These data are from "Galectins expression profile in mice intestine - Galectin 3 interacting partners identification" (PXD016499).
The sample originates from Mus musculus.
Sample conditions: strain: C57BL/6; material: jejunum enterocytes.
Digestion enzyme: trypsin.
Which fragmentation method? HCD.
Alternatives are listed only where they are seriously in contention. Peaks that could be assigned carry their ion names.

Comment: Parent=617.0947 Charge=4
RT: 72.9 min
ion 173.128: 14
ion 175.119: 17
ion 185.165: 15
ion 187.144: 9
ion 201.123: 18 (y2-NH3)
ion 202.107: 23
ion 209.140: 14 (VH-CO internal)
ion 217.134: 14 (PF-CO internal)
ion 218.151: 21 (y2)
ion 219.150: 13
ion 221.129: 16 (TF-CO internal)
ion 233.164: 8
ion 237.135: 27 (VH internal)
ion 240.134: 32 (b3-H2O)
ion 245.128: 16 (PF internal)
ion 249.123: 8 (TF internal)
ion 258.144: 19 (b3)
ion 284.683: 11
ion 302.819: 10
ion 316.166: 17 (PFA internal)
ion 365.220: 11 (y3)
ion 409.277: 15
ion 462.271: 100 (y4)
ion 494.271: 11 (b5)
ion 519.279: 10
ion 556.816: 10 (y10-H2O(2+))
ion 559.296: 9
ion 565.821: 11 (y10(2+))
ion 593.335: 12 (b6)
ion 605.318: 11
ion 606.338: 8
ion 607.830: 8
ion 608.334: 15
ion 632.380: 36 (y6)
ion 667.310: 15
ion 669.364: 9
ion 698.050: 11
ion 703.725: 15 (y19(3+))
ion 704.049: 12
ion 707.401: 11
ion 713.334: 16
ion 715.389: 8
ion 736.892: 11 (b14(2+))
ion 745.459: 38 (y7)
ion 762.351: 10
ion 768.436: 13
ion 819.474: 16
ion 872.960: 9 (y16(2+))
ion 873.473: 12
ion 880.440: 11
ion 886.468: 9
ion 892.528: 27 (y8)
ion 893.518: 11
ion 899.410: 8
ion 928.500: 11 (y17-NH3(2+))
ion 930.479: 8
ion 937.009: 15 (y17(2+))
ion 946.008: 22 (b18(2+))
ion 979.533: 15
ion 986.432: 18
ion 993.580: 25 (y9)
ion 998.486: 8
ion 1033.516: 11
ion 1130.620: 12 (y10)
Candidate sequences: {"GSLVHVKDTDIAVHTFLGIPFAK": "99%"}
PTMs: none
Theoretical neutral mass: 2464.3478 Da
Precursor error: +0.8 ppm
Share of listed intensity explained: 57%
Cleavages seen: 14 of 22
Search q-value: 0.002
Source protein: Pyrethroid hydrolase Ces2e (Ces2e, Q8BK48)
Protein's organism: Mus musculus